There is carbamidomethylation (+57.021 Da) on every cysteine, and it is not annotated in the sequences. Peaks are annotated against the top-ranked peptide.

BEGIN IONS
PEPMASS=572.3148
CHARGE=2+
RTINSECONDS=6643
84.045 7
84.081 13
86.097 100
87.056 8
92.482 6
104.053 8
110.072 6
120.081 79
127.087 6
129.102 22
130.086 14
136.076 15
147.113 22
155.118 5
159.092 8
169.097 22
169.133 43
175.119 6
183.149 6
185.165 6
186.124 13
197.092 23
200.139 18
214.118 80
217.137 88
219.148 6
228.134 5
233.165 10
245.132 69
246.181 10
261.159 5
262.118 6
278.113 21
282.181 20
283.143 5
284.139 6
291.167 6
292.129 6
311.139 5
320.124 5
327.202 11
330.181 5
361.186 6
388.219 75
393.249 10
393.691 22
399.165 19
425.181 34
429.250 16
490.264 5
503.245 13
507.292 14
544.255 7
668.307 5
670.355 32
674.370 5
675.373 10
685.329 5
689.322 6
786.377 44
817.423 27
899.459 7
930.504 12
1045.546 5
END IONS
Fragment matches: 147.113 y1; 246.181 y2; 393.249 y3; 507.292 y4; 670.355 y5; 817.423 y6; 930.504 y7; 214.118 b2; 327.202 b3; 129.102 y1-18; 130.086 y1-17; 490.264 y4-17; 197.092 b2-17; 186.124 a2; 361.186 internal NFV; 425.181 internal FYN; 84.081 imm K-17; 86.097 imm L/I; 87.056 imm N; 120.081 imm F; 136.076 imm Y
Top candidate: VNLFYNFVK, 99%
Modified residues: none | Formula: C57H82N12O13 | Explained intensity: 46% | Protein: Eukaryotic translation initiation factor 5 (eif5, A0A8C4DTQ0) | Organism: Dicentrarchus labrax | Precursor neutral mass: 1142.615 Da | Order not fixed by the main ion series: V1-N2
Likely co-fragmented peptide: IMLPWDPSGK [z=2] - 245.132 b2; 291.167 y3; 388.219 y4; 503.245 y5; 689.322 y6; 786.377 y7; 899.459 y8

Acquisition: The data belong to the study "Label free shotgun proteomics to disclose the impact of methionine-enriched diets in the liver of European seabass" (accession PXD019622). Species sampled: Dicentrarchus labrax. Conditions of this sample: material: liver; time: 85 days of feeding. Protease for the digest: trypsin. Acquisition was done on Q Exactive.